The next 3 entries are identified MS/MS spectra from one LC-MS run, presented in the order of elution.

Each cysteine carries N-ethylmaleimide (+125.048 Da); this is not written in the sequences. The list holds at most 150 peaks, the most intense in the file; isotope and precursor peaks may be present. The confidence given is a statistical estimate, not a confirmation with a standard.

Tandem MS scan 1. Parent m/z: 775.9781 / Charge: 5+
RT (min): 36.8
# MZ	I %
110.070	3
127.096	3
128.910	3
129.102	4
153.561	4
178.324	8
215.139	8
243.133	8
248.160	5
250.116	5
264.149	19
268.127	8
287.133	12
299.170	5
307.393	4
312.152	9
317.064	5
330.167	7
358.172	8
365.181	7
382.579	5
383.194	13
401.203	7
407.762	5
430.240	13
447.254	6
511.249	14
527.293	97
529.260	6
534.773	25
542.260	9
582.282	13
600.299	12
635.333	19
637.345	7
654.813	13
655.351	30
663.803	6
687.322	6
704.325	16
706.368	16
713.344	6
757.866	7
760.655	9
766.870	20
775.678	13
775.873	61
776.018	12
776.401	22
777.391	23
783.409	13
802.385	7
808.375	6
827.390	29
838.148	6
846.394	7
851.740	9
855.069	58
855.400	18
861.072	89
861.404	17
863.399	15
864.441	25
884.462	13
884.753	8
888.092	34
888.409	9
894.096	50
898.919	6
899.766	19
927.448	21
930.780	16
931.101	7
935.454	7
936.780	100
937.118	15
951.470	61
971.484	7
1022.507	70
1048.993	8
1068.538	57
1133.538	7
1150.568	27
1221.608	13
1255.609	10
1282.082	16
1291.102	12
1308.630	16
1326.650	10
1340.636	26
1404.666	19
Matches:
1) ASSSSFHTPLSHSVQGDAGSRPGTAGTVQPSTQQPPASR, 0.90
Labelled peaks: 110.070 imm(H); 264.149 y5++; 287.133 int GTAG; 358.172 int TQQ; 430.240 y4; 527.293 y5; 534.773 y10++; 542.260 int PSTQQ; 637.345 y6-H2O; 655.351 y6; 663.803 b13++; 713.344 b14++; 783.409 y7; 808.375 b25+++; 827.390 b26+++; 861.072 b27+++; 861.404 b27+++ iso1; 863.399 b17++; 884.462 y8; 894.096 b28+++; 898.919 b18++; 936.780 b29+++; 937.118 b29+++ iso1; 971.484 y9; 1048.993 b21++; 1068.538 y10; 1282.082 b27-H2O++; 1291.102 b27++; 1340.636 b28++; 1404.666 b29++

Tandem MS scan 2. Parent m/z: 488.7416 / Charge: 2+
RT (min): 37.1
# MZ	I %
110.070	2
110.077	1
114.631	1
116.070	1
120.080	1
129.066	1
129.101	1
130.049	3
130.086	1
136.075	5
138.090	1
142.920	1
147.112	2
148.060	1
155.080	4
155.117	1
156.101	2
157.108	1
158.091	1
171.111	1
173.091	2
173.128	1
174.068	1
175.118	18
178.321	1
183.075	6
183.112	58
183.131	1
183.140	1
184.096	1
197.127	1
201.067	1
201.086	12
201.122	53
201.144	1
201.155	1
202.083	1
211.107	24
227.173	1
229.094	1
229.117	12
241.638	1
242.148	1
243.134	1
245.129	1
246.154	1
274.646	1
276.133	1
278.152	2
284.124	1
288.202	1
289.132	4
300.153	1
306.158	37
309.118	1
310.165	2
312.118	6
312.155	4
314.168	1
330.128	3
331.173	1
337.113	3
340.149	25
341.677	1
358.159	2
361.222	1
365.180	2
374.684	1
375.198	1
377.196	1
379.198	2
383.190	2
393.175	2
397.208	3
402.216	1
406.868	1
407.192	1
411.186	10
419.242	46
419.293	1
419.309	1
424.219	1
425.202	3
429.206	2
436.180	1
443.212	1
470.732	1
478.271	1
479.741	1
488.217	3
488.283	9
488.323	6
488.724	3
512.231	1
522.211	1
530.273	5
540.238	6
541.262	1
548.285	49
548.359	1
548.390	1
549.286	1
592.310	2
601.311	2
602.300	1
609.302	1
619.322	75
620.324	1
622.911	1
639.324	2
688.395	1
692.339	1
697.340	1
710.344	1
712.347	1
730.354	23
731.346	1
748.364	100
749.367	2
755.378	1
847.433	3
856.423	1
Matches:
1) EVEAEIMR, 0.99
Labelled peaks: 157.108 y1-H2O; 158.091 y1-NH3; 173.091 int EA-CO; 175.118 y1; 183.075 int EA-H2O; 201.086 int EA; 201.122 a2; 211.107 b2-H2O; 229.117 b2; 243.134 int EI; 274.646 y4++; 289.132 y2-NH3; 300.153 int VEA; 306.158 y2; 310.165 y5++; 312.118 int EAE-H2O; 314.168 int AEI; 330.128 int EAE; 340.149 b3-H2O; 358.159 b3; 374.684 y6++; 402.216 y3-NH3; 411.186 b4-H2O; 419.242 y3; 424.219 y7++; 443.212 int EAEI; 479.741 prec-H2O++; 530.273 y4-H2O; 548.285 y4; 549.286 y4 iso1; 601.311 y5-H2O; 602.300 y5-NH3; 619.322 y5; 620.324 y5 iso1; 730.354 y6-H2O; 748.364 y6; 749.367 y6 iso1; 847.433 y7

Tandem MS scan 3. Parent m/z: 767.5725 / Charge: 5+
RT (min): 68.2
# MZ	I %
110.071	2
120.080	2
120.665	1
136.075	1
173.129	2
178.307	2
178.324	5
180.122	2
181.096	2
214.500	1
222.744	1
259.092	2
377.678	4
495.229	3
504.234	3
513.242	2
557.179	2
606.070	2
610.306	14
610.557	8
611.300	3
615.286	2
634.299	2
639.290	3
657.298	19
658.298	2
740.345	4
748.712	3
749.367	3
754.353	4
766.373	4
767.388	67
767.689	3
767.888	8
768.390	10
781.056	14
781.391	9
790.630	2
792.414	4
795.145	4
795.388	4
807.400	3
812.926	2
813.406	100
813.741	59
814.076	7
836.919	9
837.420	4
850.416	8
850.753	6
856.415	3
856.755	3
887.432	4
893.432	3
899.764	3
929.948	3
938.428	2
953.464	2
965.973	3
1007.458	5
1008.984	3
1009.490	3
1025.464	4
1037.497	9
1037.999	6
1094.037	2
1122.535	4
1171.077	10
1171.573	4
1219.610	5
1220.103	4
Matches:
1) EHYNLPPSSIEEPPGLGSAADHFRPDLDGSATSTIR, 0.90
Labelled peaks: 110.071 imm(H); 120.080 imm(F); 136.075 imm(Y); 259.092 int EE; 377.678 b6++; 504.234 b9-H2O++; 513.242 b9++; 611.300 int PPSSIE; 634.299 b11++; 639.290 b5-H2O; 657.298 b5; 658.298 b5 iso1; 748.712 y22+++; 754.353 b6; 781.056 y23+++; 781.391 y23+++ iso1; 792.414 y8; 813.406 y24+++; 813.741 y24+++ iso1; 814.076 y24+++ iso2; 836.919 y15++; 837.420 y15++ iso1; 856.415 y25+++; 856.755 y25+++ iso1; 929.948 y17++; 938.428 b8; 1007.458 b9-H2O; 1008.984 y19++; 1009.490 y19++ iso1; 1025.464 b9; 1037.497 y20++; 1037.999 y20++ iso1; 1094.037 y21++; 1122.535 y22++; 1171.077 y23++; 1171.573 y23++ iso1; 1219.610 y24++; 1220.103 y24++ iso1

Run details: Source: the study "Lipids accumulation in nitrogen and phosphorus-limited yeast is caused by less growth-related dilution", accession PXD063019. The study's record names Yarrowia lipolytica and Rhodotorula toruloides. Conditions of this sample: strain: IFO0880; material: cells; method: label-free data-dependent acquisition, Orbitrap Fusion Lumos. Digested with trypsin. The method of fragmentation was HCD.